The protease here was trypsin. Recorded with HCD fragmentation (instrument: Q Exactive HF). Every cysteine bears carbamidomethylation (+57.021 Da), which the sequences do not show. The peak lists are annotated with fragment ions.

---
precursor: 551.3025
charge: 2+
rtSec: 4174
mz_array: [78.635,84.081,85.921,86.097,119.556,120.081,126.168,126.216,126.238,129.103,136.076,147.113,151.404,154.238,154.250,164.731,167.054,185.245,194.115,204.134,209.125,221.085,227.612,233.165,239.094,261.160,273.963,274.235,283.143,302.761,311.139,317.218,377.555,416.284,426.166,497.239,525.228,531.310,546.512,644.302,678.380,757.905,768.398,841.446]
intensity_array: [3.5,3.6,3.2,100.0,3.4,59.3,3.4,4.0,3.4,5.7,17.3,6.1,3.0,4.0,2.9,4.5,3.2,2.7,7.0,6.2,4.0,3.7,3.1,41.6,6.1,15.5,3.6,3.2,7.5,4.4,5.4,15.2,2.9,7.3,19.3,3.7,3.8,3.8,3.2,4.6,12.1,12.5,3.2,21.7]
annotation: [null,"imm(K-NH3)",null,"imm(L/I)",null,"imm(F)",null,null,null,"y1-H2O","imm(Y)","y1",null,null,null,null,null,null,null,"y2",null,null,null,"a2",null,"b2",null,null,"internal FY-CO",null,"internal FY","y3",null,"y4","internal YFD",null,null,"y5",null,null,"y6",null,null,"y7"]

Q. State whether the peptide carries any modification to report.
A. No, none to report.

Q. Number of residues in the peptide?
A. Number of residues: 9.

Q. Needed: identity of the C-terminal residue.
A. K (lysine).

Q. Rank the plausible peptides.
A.
- IFYFDVLGK (0.99)

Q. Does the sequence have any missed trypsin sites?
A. No.

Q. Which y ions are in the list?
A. y1, y2, y3, y4, y5, y6 and y7.